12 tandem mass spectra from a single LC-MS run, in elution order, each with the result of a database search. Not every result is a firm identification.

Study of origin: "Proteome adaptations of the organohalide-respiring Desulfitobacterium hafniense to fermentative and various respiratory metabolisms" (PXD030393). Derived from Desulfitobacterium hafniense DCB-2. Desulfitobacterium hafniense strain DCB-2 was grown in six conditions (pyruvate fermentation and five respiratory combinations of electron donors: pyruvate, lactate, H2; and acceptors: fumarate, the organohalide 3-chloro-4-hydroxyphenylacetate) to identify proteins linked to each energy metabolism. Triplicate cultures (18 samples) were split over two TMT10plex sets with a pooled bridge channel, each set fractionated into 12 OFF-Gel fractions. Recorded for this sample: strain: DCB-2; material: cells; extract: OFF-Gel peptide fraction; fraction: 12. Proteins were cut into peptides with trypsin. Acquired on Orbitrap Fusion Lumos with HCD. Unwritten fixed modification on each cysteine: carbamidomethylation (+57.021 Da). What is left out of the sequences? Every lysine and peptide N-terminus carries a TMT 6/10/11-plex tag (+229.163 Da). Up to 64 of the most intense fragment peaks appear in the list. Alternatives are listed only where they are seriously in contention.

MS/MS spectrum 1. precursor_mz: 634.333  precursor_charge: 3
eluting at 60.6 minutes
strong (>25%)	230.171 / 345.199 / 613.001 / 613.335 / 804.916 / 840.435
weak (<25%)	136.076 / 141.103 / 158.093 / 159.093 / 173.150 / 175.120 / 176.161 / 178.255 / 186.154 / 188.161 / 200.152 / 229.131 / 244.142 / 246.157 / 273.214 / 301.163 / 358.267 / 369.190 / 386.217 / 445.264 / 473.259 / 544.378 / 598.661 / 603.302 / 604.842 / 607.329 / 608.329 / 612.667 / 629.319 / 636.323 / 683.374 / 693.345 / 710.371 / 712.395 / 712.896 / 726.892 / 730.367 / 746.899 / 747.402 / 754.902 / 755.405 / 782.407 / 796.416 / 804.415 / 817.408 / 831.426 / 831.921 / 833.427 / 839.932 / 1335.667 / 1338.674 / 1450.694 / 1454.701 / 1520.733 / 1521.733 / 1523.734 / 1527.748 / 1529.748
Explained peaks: no ion series assigned
Sequences that fit: no confident match

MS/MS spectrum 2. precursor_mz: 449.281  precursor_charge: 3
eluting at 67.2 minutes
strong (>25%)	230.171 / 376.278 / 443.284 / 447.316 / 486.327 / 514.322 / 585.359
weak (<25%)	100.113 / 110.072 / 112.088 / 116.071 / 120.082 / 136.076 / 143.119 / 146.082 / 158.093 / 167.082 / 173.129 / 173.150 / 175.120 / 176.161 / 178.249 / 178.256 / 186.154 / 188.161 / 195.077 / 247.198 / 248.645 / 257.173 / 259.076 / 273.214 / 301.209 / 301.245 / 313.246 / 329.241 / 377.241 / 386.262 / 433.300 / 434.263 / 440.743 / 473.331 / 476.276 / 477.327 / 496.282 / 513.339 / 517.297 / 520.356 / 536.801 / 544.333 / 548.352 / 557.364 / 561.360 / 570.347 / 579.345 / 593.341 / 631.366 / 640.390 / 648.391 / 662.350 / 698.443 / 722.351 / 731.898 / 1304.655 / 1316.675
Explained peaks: 376.28: y1+ +K, 447.32: y2+ +A, 561.36: y3+ +N, 648.39: y4+ +S, 329.24: b1+ +V, 443.28: b2+ +N, 514.32: b3+ +A, 585.36: b4+ +A, 698.44: b5+ +I, 544.33: y3-NH3+, 631.37: y4-NH3+, 301.25: a1+, 486.33: a3+, 557.36: a4+, 230.17: cleaved tag
Sequences that fit:
1. VNAAISNAK | 99%
PTMs: only the fixed ones
Theoretical neutral mass: 1344.8131 Da
Intensity explained: 61%
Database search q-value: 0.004
Protein match: DNA-3-methyladenine glycosylase I (Dhaf_1933, B8FR58)
Residues: 96-104

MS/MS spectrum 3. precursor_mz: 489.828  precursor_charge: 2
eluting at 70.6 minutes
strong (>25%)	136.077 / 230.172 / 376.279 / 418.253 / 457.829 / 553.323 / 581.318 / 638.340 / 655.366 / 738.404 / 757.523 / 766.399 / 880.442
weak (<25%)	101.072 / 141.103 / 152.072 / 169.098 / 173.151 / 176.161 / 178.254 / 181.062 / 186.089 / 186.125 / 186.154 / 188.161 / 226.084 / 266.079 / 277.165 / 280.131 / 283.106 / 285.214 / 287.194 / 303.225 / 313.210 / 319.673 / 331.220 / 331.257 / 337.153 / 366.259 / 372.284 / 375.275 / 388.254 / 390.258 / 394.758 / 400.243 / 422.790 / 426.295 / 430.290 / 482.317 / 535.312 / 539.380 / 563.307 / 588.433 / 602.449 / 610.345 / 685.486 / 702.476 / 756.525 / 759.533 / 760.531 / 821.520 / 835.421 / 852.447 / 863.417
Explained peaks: no ion series assigned
Sequences that fit: not identified

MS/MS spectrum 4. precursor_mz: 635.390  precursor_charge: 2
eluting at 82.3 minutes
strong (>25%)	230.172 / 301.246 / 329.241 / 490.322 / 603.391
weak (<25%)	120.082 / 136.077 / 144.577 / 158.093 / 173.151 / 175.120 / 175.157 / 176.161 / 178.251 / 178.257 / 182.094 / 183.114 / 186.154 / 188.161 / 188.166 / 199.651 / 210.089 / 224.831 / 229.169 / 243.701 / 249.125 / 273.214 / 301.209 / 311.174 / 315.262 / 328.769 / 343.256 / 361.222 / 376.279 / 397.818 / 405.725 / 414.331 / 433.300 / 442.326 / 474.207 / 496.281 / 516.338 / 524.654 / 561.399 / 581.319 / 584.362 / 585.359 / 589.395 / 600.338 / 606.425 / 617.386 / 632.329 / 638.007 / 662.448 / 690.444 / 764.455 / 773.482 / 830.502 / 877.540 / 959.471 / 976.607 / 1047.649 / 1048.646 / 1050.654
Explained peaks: 376.28: y1+ +K, 433.30: y2+ +G, 329.24: b1+ +V, 442.33: b2+ +I, 589.40: b3+ +F, 690.44: b4+ +T, 516.34: y3-CH4SO+, 617.39: y4-CH4SO+, 764.46: y5-CH4SO+, 405.73: y5-H2O++, 877.54: y6-CH4SO+, 773.48: b5-CH4SO+, 830.50: b6-CH4SO+, 301.25: a1+, 414.33: a2+, 561.40: a3+, 662.45: a4+, 603.39: parent-CH4SO++, 120.08: F immonium, 230.17: cleaved tag
Sequences that fit:
1. VIFTM[Oxidation]GK | 80%
2. another sequence or form | 20%

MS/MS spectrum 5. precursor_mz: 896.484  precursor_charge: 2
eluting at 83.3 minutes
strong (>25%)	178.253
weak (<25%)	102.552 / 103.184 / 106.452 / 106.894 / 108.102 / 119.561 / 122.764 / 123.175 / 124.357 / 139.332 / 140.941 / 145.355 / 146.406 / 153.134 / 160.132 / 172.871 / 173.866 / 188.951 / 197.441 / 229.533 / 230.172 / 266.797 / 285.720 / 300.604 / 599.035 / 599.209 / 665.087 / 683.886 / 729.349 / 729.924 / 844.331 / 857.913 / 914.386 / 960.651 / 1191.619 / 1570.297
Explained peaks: no ion series assigned
Sequences that fit: unassigned

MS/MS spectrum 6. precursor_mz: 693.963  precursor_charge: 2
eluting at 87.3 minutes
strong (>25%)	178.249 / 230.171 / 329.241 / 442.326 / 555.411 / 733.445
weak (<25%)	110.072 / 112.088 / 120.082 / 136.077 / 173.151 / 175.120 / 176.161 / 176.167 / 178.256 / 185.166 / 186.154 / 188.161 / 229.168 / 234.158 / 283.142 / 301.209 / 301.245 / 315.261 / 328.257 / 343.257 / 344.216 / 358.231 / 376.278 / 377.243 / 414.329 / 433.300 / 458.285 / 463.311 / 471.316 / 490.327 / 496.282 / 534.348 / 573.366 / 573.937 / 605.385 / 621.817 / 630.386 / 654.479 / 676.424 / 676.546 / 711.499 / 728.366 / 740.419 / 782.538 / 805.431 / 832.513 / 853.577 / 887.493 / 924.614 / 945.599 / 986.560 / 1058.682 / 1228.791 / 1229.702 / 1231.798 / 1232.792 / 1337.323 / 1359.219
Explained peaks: no ion series assigned
Sequences that fit: none found

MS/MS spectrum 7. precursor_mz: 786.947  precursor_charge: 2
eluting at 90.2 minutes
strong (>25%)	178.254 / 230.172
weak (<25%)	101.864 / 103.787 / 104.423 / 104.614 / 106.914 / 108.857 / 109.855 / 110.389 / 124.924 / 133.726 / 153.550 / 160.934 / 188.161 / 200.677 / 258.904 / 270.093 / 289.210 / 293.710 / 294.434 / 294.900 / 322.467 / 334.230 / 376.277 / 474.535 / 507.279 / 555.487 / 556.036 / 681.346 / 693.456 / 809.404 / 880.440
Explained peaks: no ion series assigned
Sequences that fit: unknown

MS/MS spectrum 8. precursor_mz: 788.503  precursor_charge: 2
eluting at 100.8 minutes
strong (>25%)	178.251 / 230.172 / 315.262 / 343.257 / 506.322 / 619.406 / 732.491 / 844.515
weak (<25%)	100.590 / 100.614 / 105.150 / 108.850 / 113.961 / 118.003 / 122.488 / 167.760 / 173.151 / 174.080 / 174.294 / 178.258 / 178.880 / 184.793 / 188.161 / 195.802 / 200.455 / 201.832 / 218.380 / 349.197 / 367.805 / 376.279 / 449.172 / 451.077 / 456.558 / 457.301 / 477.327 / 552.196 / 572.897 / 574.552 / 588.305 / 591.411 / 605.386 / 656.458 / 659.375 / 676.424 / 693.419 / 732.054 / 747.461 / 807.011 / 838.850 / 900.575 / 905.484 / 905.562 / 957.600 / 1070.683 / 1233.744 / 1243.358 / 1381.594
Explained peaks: no ion series assigned
Sequences that fit: not identified

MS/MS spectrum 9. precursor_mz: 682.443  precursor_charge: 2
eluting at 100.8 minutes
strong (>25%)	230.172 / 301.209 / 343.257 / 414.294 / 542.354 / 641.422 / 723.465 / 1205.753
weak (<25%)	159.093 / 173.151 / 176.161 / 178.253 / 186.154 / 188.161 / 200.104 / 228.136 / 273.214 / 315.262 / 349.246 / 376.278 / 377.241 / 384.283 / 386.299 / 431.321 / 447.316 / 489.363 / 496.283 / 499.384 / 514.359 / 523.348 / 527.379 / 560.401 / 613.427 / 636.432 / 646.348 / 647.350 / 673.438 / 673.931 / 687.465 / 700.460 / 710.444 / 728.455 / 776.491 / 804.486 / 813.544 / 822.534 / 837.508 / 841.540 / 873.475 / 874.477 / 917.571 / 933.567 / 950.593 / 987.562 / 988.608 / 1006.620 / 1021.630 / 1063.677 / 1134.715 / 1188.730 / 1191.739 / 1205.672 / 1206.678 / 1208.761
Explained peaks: 376.28: y1+ +K, 523.35: y2+ +F, 636.43: y3+ +I, 723.47: y4+ +S, 1021.63: y8+, 343.26: b1+ +I, 641.42: b5+, 728.46: b6+ +S, 841.54: b7+ +I, 988.61: b8+ +F, 776.49: y5-H2O+, 710.44: b6-H2O+, 315.26: a1+, 613.43: a5+, 700.46: a6+, 813.54: a7+, 673.44: parent-H2O++, 673.93: parent-NH3++, 200.10: GAA internal, 228.14: VGA internal, 230.17: cleaved tag
Sequences that fit:
1. IVGAASIFK | 70%
2. another sequence or form | 30%

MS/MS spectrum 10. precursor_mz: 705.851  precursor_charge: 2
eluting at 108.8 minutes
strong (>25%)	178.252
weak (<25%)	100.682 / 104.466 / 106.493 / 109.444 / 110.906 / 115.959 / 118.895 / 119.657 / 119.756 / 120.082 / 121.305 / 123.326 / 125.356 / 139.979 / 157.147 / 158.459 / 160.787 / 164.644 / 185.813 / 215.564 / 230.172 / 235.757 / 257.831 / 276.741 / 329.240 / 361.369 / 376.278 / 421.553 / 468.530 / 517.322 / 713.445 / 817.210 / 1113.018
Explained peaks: no ion series assigned
Sequences that fit: unknown

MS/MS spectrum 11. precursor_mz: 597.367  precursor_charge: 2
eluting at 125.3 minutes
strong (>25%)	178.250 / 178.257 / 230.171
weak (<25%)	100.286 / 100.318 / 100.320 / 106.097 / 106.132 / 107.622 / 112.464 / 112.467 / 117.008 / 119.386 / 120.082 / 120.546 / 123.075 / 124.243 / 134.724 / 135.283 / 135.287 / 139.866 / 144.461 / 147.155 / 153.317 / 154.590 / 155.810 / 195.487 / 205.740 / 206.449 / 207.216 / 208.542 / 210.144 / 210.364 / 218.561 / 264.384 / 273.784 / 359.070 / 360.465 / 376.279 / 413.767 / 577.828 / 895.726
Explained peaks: no ion series assigned
Sequences that fit: unassigned

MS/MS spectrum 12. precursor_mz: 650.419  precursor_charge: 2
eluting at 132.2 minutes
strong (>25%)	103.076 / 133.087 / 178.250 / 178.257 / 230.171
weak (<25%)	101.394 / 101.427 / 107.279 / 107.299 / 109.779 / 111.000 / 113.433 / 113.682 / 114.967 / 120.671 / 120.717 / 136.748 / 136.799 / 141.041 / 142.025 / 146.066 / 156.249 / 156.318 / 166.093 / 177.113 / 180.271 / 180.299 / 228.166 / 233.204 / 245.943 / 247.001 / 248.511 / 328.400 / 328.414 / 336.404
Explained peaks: no ion series assigned
Sequences that fit: no peptide assigned